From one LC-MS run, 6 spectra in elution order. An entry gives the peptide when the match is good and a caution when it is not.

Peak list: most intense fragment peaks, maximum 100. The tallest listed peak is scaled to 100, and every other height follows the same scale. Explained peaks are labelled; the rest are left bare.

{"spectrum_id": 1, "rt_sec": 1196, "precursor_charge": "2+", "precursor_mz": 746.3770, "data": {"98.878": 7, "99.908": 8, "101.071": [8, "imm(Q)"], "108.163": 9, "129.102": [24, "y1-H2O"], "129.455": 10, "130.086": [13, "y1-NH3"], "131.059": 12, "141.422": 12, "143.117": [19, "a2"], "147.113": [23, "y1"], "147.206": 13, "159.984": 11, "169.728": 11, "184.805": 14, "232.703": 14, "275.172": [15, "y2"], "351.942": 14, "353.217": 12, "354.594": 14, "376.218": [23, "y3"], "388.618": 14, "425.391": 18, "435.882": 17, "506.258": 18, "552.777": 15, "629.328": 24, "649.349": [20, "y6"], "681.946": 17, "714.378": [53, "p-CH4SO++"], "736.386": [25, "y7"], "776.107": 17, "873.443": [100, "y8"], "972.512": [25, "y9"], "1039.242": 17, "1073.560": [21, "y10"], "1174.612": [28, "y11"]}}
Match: GLM(ox)TTVHSTTATQK (prob. 0.99)
Monoisotopic mass: 1490.7399 Da | Mass error: -0.3 ppm | Explained intensity: 56% | Cleavages seen: 9 of 13

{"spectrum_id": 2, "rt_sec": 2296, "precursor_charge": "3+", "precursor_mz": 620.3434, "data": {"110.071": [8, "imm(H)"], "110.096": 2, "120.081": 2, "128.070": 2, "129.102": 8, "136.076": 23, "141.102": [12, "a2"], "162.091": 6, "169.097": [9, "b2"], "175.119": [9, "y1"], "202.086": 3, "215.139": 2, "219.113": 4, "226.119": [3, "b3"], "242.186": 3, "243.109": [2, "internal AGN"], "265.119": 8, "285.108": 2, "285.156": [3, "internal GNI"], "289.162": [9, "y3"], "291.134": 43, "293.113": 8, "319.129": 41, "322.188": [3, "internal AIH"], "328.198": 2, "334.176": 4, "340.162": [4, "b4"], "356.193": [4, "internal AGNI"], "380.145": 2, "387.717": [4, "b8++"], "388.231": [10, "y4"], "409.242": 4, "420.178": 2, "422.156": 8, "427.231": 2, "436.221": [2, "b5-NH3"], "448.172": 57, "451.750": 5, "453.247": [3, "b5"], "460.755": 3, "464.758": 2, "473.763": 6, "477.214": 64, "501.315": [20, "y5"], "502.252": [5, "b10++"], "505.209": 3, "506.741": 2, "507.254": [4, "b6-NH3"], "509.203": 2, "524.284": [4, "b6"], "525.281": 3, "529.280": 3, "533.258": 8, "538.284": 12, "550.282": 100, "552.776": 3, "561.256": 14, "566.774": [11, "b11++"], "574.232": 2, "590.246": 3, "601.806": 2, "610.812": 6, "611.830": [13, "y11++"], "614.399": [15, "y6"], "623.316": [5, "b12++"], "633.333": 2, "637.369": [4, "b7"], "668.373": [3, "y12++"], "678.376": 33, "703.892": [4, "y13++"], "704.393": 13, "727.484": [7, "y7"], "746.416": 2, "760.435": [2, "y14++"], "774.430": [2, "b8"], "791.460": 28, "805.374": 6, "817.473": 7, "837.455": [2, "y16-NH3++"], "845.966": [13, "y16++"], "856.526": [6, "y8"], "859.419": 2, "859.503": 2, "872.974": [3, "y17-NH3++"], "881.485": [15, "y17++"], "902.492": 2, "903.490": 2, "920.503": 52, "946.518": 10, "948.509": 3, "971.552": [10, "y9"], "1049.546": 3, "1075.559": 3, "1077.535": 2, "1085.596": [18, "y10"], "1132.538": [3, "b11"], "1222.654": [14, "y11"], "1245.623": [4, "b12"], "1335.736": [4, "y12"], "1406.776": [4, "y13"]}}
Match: PAGNIAIHNDELILVGGR (prob. 0.99)
Monoisotopic mass: 1858.0061 Da | Mass error: +1.2 ppm | Explained intensity: 30% | Cleavages seen: 16 of 17

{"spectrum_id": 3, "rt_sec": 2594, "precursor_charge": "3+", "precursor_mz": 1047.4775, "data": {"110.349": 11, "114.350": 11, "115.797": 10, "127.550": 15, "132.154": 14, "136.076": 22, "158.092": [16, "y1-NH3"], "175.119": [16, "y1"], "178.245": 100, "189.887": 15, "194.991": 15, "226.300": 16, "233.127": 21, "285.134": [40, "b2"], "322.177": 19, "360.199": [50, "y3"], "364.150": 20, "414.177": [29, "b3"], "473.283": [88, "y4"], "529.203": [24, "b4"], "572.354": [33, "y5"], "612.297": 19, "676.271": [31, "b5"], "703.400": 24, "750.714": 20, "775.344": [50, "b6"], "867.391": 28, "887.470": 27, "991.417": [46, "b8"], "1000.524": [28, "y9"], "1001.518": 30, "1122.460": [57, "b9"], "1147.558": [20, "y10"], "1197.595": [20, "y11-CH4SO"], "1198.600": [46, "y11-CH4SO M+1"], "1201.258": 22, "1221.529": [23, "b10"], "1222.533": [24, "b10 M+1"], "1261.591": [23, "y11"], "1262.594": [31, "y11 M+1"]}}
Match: FHEDFVTDMVQGGAGTSVNM(ox)NANEVIANR picked at isotope +1 (prob. 0.95)
Monoisotopic mass: 3138.4135 Da | Explained intensity: 60% | Cleavages seen: 15 of 28

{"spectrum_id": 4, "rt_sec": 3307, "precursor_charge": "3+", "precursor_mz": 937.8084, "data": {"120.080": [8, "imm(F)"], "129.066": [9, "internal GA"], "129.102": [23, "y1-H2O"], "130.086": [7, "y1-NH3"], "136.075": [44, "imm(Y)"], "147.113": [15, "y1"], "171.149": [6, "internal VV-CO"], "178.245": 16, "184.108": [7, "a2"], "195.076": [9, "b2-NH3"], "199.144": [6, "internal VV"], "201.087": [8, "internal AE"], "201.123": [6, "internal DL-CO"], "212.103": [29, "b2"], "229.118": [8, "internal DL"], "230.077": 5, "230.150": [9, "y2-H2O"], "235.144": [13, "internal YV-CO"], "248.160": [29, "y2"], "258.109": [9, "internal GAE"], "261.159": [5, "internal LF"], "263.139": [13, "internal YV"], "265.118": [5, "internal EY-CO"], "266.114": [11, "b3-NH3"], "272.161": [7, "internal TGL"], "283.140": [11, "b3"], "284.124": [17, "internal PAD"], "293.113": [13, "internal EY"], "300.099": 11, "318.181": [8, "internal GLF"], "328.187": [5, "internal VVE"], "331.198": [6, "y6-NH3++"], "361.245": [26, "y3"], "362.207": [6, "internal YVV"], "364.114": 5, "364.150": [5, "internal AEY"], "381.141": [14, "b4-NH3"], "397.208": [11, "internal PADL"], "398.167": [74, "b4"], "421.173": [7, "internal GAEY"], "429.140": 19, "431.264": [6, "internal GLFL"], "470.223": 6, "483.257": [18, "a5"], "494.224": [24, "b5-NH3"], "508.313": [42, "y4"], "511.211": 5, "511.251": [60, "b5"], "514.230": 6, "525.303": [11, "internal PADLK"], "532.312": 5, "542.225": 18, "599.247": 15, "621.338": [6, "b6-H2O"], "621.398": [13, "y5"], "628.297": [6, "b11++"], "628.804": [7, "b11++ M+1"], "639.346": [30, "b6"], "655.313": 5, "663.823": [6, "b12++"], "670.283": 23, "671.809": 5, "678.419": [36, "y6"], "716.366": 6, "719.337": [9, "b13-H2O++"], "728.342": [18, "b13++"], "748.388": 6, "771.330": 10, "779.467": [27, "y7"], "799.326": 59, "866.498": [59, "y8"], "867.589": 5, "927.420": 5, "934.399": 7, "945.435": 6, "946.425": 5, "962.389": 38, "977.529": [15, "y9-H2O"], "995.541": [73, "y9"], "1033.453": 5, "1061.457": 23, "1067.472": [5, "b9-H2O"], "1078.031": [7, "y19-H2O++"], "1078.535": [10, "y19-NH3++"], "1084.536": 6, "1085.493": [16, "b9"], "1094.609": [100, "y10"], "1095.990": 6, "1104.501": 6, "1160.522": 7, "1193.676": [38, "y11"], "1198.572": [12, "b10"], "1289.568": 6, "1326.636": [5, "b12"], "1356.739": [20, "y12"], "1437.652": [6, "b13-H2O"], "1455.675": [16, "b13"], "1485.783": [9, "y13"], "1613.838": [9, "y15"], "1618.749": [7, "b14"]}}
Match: NPADLKW(ox)DEIGAEYVVESTGLFLTK (prob. 0.70)

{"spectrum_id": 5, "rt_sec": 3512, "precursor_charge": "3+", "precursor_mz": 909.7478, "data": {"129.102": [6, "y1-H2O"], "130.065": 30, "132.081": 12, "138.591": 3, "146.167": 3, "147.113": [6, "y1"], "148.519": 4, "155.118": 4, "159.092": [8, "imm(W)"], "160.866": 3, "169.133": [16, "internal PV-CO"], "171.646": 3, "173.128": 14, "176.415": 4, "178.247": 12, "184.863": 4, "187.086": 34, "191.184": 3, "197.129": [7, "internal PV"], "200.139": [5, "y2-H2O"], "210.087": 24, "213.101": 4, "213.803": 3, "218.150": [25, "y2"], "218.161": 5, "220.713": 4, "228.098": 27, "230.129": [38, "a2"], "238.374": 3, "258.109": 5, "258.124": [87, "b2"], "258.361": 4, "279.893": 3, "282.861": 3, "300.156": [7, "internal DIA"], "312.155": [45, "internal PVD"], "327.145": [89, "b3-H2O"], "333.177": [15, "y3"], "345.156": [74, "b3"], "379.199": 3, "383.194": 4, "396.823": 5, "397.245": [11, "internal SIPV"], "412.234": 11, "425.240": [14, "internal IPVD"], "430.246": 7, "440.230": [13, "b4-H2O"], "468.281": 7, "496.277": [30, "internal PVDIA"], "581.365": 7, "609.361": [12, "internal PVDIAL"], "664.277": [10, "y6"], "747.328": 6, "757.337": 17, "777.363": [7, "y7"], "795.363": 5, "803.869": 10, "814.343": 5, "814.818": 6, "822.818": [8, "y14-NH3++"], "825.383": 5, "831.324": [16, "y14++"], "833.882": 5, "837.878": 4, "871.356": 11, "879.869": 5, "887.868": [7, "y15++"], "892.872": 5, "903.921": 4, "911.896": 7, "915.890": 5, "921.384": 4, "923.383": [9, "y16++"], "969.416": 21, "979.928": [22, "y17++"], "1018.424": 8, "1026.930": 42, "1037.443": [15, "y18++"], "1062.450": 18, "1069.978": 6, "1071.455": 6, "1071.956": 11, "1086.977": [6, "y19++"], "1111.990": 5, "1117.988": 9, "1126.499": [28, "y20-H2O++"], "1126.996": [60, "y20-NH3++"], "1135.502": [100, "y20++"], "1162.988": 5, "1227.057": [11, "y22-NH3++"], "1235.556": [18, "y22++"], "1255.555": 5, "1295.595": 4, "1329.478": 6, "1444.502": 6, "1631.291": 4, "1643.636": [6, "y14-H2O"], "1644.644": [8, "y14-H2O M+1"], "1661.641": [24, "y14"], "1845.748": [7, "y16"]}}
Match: AWSIPVDIALPC(cam)AFQNELSEDDAK plus a calcium ion in place of two protons (+37.947 Da), site not determined (prob. 0.90)

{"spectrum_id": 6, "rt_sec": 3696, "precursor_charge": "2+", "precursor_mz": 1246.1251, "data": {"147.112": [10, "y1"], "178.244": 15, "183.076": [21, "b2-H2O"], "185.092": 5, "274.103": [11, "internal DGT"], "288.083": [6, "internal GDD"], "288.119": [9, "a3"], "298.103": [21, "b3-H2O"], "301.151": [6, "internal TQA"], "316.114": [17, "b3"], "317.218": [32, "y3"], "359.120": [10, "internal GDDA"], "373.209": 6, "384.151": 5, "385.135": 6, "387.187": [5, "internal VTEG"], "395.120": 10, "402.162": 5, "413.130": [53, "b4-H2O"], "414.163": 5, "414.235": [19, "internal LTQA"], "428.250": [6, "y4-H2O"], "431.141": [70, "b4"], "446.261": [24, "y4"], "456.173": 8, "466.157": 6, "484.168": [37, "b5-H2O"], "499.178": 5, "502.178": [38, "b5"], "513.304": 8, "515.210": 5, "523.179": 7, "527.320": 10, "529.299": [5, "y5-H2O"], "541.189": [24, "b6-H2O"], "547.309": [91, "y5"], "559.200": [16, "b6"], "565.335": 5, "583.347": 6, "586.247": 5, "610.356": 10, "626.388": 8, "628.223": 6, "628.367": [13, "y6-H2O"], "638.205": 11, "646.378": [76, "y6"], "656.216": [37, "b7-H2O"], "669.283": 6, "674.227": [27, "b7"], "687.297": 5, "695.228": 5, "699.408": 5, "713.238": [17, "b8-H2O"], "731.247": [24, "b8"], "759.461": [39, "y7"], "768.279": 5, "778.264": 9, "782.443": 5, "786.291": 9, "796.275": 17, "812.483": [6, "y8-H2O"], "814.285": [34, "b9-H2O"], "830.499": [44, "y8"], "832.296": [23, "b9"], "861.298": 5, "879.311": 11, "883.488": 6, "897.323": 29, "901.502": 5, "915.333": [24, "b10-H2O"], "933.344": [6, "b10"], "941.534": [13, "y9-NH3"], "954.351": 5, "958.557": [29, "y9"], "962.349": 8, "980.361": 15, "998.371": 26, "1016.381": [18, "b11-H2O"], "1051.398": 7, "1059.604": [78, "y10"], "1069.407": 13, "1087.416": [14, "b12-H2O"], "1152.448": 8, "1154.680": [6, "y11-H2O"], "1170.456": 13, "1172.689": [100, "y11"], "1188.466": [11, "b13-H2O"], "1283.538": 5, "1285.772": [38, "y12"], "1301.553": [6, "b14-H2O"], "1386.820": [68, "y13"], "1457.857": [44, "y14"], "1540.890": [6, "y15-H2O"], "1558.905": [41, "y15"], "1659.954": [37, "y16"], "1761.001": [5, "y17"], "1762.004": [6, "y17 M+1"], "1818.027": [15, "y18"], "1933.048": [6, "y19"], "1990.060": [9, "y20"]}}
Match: (ac)-TGDDAGDGTTTATILTQAIVTEGLK (prob. 0.35)

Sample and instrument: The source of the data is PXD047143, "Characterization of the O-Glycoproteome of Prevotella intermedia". Origin (species): Prevotella intermedia ATCC 25611 = DSM 20706. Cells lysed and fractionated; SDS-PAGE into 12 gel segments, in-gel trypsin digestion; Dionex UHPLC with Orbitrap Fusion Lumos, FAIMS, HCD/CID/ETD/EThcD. Recorded for this sample: strain: ATCC 25611. The protease used was trypsin. Data acquired on Orbitrap Fusion Lumos.